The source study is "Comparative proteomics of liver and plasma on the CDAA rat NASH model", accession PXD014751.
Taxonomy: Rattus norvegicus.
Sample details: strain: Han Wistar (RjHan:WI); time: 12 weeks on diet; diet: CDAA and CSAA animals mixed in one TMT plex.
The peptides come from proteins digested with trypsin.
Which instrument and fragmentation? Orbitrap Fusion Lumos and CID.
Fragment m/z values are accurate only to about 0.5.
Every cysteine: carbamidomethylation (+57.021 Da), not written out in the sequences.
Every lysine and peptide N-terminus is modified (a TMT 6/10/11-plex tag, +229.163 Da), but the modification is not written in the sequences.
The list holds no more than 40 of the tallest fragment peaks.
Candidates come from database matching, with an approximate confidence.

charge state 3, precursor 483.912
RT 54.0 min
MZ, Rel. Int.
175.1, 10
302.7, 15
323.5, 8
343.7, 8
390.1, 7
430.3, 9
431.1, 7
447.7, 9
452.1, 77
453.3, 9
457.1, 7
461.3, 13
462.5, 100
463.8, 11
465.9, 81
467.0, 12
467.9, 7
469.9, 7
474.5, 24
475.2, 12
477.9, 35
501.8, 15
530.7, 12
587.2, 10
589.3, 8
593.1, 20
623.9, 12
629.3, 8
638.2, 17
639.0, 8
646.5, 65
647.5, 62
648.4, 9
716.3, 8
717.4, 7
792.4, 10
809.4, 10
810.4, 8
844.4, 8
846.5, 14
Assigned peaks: y(1) (175.1) | y(4)^2 (302.7) | b(1) (390.1) | b(2) (461.3) | p-18^3 (477.9) | y(9)^2 (530.7) | b(3) (589.3) | b(9)^2 (638.2) | b(4) (646.5) | y(5)-17 (716.3) | y(7)-17 (844.4) | b(6) (846.5)
Top hit: CAQGAEICRR
Conf.: 99%
Monoisotopic mass: 1448.7179 Da; Cleavages seen: 6 of 9; Organism: Rattus norvegicus; Measured neutral mass: 1448.714 Da; Stretches of unproven order: A5-E6, I7-R9